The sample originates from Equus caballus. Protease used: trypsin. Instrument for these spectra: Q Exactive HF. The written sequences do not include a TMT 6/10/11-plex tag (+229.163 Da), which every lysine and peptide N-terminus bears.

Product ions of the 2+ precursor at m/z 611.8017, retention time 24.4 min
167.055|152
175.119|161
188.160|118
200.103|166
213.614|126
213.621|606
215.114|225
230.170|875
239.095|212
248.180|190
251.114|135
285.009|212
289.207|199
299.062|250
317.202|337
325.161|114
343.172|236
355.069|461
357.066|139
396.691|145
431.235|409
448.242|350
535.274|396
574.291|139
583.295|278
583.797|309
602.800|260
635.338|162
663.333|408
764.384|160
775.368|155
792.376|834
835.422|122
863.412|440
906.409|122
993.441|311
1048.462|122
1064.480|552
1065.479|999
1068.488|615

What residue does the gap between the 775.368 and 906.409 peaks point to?
Gap of 131.041 observed, consistent with residue mass 131.040 for methionine (M).

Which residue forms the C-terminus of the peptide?
Glycine, written G.

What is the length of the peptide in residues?
Residues: 9.

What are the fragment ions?
215.114 = y2-NH3; 230.170 = whole tag; 289.207 = a1; 317.202 = b1; 343.172 = y3-NH3; 431.235 = y4; 448.242 = b2; 535.274 = b3; 574.291 = b8²⁺; 602.800 = precursor-H2O²⁺; 635.338 = a4; 663.333 = b4; 764.384 = a5; 775.368 = y7; 792.376 = b5; 835.422 = a6; 863.412 = b6; 906.409 = y8

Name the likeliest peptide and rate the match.
1. SMSQEAQRG (0.99)

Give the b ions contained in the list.
b1, b2, b3, b4, b5, b6 and b8.

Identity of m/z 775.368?
The ion at m/z 775.368 is y7, corresponding to the last 7 residues (SQEAQRG), charge 1+.